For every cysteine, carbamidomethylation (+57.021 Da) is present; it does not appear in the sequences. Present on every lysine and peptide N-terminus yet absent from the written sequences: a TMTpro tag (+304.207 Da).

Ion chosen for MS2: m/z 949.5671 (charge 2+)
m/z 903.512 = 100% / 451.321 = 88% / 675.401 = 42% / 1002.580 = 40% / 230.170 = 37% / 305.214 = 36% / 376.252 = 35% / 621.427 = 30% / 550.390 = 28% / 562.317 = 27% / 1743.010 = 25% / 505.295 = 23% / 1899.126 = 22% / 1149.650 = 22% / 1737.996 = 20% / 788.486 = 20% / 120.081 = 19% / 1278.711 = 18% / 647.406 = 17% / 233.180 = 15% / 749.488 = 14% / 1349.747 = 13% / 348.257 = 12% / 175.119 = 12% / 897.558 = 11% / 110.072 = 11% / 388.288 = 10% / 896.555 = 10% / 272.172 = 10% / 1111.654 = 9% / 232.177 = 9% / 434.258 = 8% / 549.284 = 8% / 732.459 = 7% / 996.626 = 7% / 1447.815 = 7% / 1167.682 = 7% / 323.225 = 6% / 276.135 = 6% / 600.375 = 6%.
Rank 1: AEGLLDVFQAVK
Chance of being right: 99%
Runners-up: none found
Calculated monoisotopic mass: 1897.1170 Da; Precursor error: +1.4 ppm; Backbone bonds with an ion: 11 of 11; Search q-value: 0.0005; Residues the ladder does not order: none
Fragment assignments: 120.081 (immonium F); 276.135 (int FQ); 305.214 (cleaved tag); 348.257 (a1); 376.252 (b1); 451.321 (y1); 505.295 (b2); 550.390 (y2); 562.317 (b3); 621.427 (y3); 647.406 (a4); 675.401 (b4); 732.459 (y4-NH3); 749.488 (y4); 788.486 (b5); 896.555 (y5); 903.512 (b6); 1002.580 (b7); 1149.650 (b8); 1447.815 (b11)

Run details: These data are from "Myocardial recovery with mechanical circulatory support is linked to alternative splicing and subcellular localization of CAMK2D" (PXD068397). The sample is from Homo sapiens. The digest was prepared with trypsin. The instrument used was Q Exactive HF-X. Note that fragments of known charge are reported as if singly charged.